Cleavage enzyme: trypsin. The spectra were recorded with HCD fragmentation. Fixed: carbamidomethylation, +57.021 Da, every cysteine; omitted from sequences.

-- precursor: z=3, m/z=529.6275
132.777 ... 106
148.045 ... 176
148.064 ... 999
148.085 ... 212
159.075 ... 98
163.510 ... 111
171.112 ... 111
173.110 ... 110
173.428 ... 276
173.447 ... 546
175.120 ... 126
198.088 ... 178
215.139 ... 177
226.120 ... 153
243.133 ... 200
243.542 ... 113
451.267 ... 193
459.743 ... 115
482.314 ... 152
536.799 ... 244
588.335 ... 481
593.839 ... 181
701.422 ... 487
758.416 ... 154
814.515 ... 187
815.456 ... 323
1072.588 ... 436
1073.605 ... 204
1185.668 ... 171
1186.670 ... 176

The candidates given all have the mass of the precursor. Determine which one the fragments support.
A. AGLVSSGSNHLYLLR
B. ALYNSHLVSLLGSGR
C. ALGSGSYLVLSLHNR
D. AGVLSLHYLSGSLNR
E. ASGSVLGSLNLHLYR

The peptide is ASGSVLGSLNLHLYR (E). Ion matches (b and y): 4 for A, 2 for B, 2 for C, 2 for D and 10 for E.

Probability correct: 99%
Peak identities: 175.120 y1; 451.267 y3; 588.335 y4; 701.422 y5; 815.456 y6; 1072.588 y9; 536.799 y9(2+); 1185.668 y10; 758.416 y14(2+); 159.075 b2; 198.088 b3-18; 171.112 int(LG); 1186.670 y10 iso1